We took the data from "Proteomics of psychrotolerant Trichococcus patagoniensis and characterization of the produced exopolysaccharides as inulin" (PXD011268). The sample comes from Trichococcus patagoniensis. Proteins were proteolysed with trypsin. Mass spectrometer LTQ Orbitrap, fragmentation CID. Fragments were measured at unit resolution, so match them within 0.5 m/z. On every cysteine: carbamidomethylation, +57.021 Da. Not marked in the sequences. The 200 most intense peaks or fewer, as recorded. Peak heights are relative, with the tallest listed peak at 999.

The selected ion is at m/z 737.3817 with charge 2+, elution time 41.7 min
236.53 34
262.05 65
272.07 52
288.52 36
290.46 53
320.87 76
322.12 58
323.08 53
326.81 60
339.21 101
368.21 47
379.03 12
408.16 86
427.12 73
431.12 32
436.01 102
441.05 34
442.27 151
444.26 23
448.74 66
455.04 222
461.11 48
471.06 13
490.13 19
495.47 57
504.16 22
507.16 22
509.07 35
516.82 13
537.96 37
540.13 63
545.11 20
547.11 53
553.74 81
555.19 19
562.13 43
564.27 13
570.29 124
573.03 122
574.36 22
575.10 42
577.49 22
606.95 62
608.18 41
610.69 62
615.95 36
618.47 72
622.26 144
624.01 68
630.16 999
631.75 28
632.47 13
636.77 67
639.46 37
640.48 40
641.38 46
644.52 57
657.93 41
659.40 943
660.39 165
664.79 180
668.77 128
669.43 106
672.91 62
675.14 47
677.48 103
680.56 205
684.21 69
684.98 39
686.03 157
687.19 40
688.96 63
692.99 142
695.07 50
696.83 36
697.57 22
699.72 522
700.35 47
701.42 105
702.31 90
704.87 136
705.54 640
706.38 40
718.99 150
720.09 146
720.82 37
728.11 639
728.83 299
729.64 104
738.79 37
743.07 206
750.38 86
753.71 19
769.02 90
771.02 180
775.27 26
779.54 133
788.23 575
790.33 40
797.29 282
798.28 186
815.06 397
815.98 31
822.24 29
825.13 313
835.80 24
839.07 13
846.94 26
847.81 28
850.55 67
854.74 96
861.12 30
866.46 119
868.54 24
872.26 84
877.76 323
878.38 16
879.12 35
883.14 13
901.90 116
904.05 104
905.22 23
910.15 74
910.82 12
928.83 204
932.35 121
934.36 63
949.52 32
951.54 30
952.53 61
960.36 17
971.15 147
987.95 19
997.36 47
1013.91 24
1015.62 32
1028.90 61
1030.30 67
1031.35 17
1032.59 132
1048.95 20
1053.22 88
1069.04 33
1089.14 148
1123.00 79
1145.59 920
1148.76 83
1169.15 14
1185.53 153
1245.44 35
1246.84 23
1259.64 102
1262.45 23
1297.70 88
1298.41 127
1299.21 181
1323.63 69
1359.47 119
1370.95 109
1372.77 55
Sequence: LTNPFLEPSWNR
ID confidence: firm, 99%
Modifications: none | Elemental formula: C68H100N18O19 | Calculated monoisotopic mass: 1472.7412 Da | Error: +5.2 ppm | Intensity explained: 32% | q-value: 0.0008 | Organism: Trichococcus patagoniensis | Order not fixed by the main ion series: L1-T2, P4-L6, S9-W10, N11-R12
Fragment matches: [(408.16, "b4-H2O"), (555.19, "b5-H2O"), (562.13, "y4"), (573.03, "b5 or y9 2+"), (630.16, "y10 2+"), (659.40, "y5"), (660.39, "y5 iso1"), (728.11, "p-H2O 2+"), (788.23, "y6"), (797.29, "b7-H2O"), (815.06, "b7"), (815.98, "b7 iso1"), (1030.30, "y8-H2O"), (1145.59, "y9"), (1185.53, "b10"), (1259.64, "y10")]